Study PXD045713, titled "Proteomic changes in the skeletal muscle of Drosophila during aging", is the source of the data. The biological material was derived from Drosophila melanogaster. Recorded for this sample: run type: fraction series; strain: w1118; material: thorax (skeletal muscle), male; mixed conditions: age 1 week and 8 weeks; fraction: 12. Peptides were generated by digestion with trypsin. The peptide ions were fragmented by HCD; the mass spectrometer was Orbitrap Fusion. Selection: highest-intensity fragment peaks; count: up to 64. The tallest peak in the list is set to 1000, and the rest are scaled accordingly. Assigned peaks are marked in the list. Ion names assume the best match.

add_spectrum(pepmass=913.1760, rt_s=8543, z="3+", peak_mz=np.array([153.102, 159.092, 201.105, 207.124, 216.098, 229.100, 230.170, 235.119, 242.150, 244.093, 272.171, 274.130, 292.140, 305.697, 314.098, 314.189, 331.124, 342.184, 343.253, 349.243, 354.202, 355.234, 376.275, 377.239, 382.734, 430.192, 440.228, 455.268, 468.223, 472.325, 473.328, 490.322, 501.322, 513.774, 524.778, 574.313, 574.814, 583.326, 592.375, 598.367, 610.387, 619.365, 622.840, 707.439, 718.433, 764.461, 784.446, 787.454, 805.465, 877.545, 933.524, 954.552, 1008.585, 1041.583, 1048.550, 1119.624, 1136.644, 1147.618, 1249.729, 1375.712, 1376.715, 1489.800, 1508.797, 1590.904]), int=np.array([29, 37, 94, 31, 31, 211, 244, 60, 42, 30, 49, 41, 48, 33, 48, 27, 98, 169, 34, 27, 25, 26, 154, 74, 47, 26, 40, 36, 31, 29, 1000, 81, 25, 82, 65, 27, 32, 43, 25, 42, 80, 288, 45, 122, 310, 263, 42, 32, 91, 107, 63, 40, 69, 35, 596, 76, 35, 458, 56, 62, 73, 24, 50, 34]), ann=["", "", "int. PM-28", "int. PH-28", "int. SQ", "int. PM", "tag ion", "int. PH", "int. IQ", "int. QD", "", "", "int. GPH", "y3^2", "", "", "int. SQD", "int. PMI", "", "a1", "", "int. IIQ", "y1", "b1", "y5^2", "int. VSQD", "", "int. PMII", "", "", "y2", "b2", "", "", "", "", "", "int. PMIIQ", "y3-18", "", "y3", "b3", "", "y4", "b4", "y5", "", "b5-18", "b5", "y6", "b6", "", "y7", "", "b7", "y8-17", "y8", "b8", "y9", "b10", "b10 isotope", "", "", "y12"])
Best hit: (tmt)-FLEVSQDVPMIIQMIGPHPK(tmt)
Reliability: 99%
Mass error: -1.9 ppm
Share of listed intensity explained: 86%
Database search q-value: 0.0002
Protein: RH25557p (CG6972, Q8MSS4)
Protein positions: 254-273
Taxon: Drosophila melanogaster
Stretches of unproven order: P9-M10